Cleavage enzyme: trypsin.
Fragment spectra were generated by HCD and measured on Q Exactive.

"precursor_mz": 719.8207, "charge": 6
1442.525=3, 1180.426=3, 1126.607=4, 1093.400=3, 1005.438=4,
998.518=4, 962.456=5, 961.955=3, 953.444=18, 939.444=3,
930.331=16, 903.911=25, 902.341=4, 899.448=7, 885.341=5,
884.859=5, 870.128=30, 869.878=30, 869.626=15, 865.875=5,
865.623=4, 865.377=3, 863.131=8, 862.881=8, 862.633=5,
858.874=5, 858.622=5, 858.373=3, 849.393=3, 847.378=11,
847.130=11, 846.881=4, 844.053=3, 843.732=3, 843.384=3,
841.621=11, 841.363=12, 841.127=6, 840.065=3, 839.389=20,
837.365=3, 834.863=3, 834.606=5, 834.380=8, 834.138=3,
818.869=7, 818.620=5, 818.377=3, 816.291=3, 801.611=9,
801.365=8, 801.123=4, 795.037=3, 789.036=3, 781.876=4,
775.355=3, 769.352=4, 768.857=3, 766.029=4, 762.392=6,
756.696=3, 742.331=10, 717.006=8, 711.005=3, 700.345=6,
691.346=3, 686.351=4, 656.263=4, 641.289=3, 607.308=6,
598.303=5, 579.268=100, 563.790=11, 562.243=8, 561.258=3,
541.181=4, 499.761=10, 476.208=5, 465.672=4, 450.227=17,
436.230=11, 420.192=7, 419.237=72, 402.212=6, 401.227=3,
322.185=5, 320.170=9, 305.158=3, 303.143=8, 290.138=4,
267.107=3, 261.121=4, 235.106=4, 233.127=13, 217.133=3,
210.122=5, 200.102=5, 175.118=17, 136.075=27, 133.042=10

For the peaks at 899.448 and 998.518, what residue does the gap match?
Measured gap 99.070 versus residue mass 99.068: a match to valine (V).

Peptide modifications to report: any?
Yes, namely carbamidomethylation on C26 and carbamidomethylation on C30.

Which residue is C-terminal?
R = arginine.

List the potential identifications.
YRPPTFHVQSWYDEVKDFSYPYEHEC(+57.02)NPYC(+57.02)PFR
ID confidence: very high

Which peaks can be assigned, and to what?
133.042 is Imm-C(cam) | 136.075 is Imm-Y | 175.118 is y1 | 210.122 is y3 2+ | 233.127 is int. YP-CO | 235.106 is int. FS | 261.121 is int. YP | 267.107 is int. EH | 290.138 is y4 2+ | 303.143 is b2-NH3 | 305.158 is y2-NH3 | 320.170 is b2 | 322.185 is y2 | 401.227 is y3-H2O | 402.212 is y3-NH3 | 419.237 is y3 | 420.192 is y6 2+ | 450.227 is b7 2+ | 499.761 is b8 2+ | 541.181 is int. HEC(+57.02)N | 561.258 is y4-H2O | 562.243 is y4-NH3 | 563.790 is b9 2+ | 579.268 is y4 | 607.308 is b10 2+ | 656.263 is int. PYEHE | 691.346 is b11-H2O 2+ | 700.345 is b11 2+ | 717.006 is b17 3+ | 742.331 is y5 | 762.392 is b6 | 766.029 is b18 3+ | 781.876 is b12 2+ | 795.037 is b19 3+ | 816.291 is int. PYEHEC(+57.02) | 839.389 is y6 | 849.393 is b20 3+ | 884.859 is y13 2+ | 899.448 is b7 | 903.911 is b14 2+ | 953.444 is b15 2+ | 998.518 is b8

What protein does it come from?
Cysteine-rich secretory protein LCCL domain-containing 1 (CRISPLD1, Q9H336), residues 127 to 159.

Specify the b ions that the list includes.
b2, b6, b7, b8, b9, b10, b11, b12, b14, b15, b17, b18, b19 and b20.

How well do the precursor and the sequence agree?
Using the theoretical m/z of 719.8212, one obtains an error of -0.7 ppm.